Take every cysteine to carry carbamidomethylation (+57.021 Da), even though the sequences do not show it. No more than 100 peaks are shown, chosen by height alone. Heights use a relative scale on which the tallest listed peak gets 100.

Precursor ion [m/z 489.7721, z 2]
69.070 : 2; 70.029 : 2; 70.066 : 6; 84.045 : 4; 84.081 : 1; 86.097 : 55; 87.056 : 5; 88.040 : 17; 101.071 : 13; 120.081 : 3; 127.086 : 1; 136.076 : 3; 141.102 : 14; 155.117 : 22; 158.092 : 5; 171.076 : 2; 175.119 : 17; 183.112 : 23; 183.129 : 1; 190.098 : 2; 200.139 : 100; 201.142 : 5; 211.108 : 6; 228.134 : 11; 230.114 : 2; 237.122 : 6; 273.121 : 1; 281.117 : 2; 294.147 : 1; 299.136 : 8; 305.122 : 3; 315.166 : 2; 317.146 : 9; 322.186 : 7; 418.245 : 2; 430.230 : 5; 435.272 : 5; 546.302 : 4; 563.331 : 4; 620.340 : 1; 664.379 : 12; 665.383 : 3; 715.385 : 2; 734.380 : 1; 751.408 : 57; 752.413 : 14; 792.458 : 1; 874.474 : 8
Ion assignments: 84.045 Q-NH3 immonium, 86.097 L/I immonium, 87.056 a1, 101.071 Q immonium, 120.081 F immonium, 158.092 y1-NH3, 175.119 y1, 200.139 a2, 201.142 a2 isotope, 211.108 b2-NH3, 228.134 b2, 230.114 TQ internal, 299.136 STQ-H2O internal, 315.166 b3, 317.146 STQ internal, 322.186 y2, 418.245 y3-NH3, 430.230 ISTQ internal, 435.272 y3, 546.302 y4-NH3, 563.331 y4, 664.379 y5, 665.383 y5 isotope, 734.380 y6-NH3, 751.408 y6, 752.413 y6 isotope
Proposed peptide: NISTQIFR, probability 0.99
Elemental formula: C43H71N13O13; Precursor error: +0.2 ppm; Backbone bonds with an ion: 6 of 7; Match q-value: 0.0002; Precursor neutral mass: 977.530 Da; Residues the ladder does not order: N1-I2

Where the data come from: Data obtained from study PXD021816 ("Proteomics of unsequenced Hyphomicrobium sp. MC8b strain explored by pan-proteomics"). Sample origin: Hyphomicrobium sp. MC8b. Conditions of this sample: strain: MC8b; material: cells; medium: mineral minimal medium; time: exponential phase; genome: PRJEB40967. The enzyme used for digestion was trypsin. MS/MS acquired on Q Exactive HF.